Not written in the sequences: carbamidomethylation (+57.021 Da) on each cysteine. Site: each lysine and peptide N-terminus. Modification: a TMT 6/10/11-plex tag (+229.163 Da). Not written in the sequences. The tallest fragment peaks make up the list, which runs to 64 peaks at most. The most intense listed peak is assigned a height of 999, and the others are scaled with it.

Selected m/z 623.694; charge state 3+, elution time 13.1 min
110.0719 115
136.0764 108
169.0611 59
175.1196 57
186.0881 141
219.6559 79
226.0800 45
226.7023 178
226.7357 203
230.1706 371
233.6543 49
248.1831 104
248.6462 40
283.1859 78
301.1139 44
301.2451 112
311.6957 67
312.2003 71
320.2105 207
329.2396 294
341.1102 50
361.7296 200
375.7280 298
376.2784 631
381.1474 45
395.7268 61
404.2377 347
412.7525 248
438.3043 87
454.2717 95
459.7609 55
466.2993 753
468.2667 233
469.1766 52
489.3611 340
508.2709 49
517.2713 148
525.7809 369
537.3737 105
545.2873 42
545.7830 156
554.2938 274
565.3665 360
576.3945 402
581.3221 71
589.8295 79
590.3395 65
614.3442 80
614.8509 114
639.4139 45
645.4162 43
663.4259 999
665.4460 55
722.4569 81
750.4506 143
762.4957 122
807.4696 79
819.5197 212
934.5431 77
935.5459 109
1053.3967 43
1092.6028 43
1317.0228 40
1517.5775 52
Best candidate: VHVGQGQDGVSSIK
Estimated confidence: 0.90
Alternatives: none close
Modifications: only the fixed ones; Elemental formula: C75[13C]8H139N21[15N]2O25; Calculated monoisotopic mass: 1868.0522 Da; Share of listed intensity explained: 74%; Cleavages seen: 13 of 13; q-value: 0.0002; Order not shown by the fragments: none
Ion assignments:
110.0719 115 immonium H
136.0764 108 unknown
169.0611 59 unknown
175.1196 57 unknown
186.0881 141 int. GQ
219.6559 79 unknown
226.0800 45 unknown
226.7023 178 unknown
226.7357 203 unknown
230.1706 371 cleaved tag
233.6543 49 b2++
248.1831 104 unknown
248.6462 40 unknown
283.1859 78 b3++
301.1139 44 int. GQD
301.2451 112 a1
311.6957 67 b4++
312.2003 71 unknown
320.2105 207 unknown
329.2396 294 b1
341.1102 50 unknown
361.7296 200 unknown
375.7280 298 b5++
376.2784 631 y1
381.1474 45 unknown
395.7268 61 b6-NH3++
404.2377 347 b6++
412.7525 248 unknown
438.3043 87 a2
454.2717 95 unknown
459.7609 55 b7-NH3++
466.2993 753 b2
468.2667 233 b7++
469.1766 52 unknown
489.3611 340 y2
508.2709 49 unknown
517.2713 148 b8-NH3++
525.7809 369 b8++
537.3737 105 a3
545.2873 42 b9-H2O++
545.7830 156 b9-NH3++
554.2938 274 b9++
565.3665 360 b3
576.3945 402 y3
581.3221 71 unknown
589.8295 79 unknown
590.3395 65 unknown
614.3442 80 unknown
614.8509 114 unknown
639.4139 45 unknown
645.4162 43 y4-H2O
663.4259 999 y4
665.4460 55 unknown
722.4569 81 a5
750.4506 143 b5
762.4957 122 y5
807.4696 79 b6
819.5197 212 y6
934.5431 77 y7
935.5459 109 unknown
1053.3967 43 unknown
1092.6028 43 unknown
1317.0228 40 unknown
1517.5775 52 unknown

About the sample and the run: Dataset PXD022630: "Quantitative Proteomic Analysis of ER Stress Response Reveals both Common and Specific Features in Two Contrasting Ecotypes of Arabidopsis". Species: Arabidopsis thaliana. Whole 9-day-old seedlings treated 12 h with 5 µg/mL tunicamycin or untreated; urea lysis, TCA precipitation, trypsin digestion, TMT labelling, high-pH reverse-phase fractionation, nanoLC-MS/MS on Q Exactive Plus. The sample: material: whole seedlings. Proteolysis: trypsin. Note that fragmentation was by HCD.